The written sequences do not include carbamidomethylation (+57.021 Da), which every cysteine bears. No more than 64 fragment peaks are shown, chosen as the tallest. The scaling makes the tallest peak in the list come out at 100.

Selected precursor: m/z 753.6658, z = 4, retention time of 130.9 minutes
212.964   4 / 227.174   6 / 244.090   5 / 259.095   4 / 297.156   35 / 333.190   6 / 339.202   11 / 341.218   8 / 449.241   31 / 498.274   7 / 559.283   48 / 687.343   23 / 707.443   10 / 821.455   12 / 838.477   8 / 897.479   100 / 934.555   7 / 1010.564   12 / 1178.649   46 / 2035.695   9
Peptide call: IINLGPVMLISEEQPAQPALPIQPEGTR
Conf.: probable
Not ruled out: none
Elemental formula: C134H223N35O41S
Share of listed intensity explained: 91%
Bond coverage: 10 of 27
Neutral mass: 3010.634 Da
Peak identities: [(227.174, "b2"), (297.156, "int QPA"), (333.190, "y3"), (339.202, "int PIQ"), (341.218, "b3"), (449.241, "y8^2"), (559.283, "y5"), (687.343, "y6"), (707.443, "b7"), (821.455, "b8-17"), (838.477, "b8"), (897.479, "y8"), (1010.564, "y9"), (1178.649, "y11")]

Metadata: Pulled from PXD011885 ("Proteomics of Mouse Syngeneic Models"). Sample from Mus musculus. Recorded for this sample: strain: 4T1; tumor type: breast cancer; extract: membrane-enriched fraction. Protein digestion was performed with trypsin. These are HCD spectra acquired on Q Exactive.